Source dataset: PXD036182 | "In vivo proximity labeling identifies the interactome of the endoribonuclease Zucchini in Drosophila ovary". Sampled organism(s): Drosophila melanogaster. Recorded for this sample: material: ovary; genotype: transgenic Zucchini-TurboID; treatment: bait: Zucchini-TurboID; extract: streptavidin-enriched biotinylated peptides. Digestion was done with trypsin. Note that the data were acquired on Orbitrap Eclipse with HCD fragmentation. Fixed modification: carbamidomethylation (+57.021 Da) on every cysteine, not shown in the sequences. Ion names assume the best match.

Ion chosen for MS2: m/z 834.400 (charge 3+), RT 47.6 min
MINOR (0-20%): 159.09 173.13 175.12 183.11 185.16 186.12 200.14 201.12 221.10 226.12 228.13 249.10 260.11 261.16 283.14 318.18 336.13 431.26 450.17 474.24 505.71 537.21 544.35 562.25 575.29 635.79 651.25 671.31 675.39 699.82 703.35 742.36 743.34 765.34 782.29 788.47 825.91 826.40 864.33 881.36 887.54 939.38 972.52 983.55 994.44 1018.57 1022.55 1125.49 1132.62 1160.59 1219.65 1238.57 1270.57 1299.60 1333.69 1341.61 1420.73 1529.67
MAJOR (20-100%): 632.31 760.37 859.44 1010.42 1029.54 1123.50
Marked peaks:
mz,ion
175.12,y1
474.24,y4
575.29,y5
632.31,y6
703.35,y7
760.37,y8
859.44,y9
972.52,y10
1029.54,y11
1160.59,y12
939.38,b9
1010.42,b10
505.71,b10++
1123.50,b11
562.25,b11++
1270.57,b12
635.79,b12++
1341.61,b13
671.31,b13++
1529.67,b15
765.34,b15++
742.36,y8-H2O
743.34,y8-NH3
228.13,internal-VGA
260.11,internal-AMG
Candidate peptides: {"DSDAEVAHNAIFAMGLVGAGTNNAR": 0.99}
Cleavages seen: 14 of 24; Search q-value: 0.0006; Neutral mass: 2500.178 Da; Cleavage: one end was not made by the enzyme